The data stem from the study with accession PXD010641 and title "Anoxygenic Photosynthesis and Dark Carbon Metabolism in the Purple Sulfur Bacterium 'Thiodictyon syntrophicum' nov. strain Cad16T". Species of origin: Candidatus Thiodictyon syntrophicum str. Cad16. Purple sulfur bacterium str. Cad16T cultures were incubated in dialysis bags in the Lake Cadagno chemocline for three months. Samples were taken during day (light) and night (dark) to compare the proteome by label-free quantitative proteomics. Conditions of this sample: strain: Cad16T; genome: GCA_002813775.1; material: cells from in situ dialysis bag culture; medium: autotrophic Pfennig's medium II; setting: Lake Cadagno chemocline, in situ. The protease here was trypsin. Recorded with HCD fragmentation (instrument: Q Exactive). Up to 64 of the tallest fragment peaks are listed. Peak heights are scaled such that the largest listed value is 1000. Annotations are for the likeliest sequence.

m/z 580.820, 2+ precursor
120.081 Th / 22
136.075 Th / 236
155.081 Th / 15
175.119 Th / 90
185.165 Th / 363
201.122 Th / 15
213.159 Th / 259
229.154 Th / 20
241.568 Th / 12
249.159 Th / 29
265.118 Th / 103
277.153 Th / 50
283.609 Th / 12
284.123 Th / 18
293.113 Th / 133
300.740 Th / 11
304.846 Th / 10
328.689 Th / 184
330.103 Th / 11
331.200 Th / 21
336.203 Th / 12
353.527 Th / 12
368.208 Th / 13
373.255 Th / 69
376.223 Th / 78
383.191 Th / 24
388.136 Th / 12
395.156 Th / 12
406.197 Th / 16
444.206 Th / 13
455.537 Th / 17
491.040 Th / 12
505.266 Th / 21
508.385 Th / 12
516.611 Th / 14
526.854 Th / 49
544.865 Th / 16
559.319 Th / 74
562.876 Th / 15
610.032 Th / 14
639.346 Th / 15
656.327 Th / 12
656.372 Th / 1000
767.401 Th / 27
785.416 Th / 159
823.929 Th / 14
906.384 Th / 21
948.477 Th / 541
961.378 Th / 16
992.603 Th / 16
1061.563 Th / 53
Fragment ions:
175.119 y1
373.255 y3
559.319 y5
656.372 y6
328.689 y6^2
785.416 y7
948.477 y8
1061.563 y9
213.159 b2
376.223 b3
505.266 b4
639.346 y6-NH3
767.401 y7-H2O
185.165 a2
155.081 internal PG
249.159 internal LY-CO
265.118 internal YE-CO
277.153 internal LY
284.123 internal EPG
293.113 internal YE
383.191 internal PGEV
406.197 internal LYE
136.075 immonium Y
Interpretation: VLYEPGEVVR - secure, 99%
Theoretical neutral mass: 1159.6237 Da; Protein match: Transcription termination/antitermination protein NusG (nusG, A0A2K8U4H8); Taxon: Candidatus Thiodictyon; Measured neutral mass: 1159.625 Da; Order taken from the database: G6-E7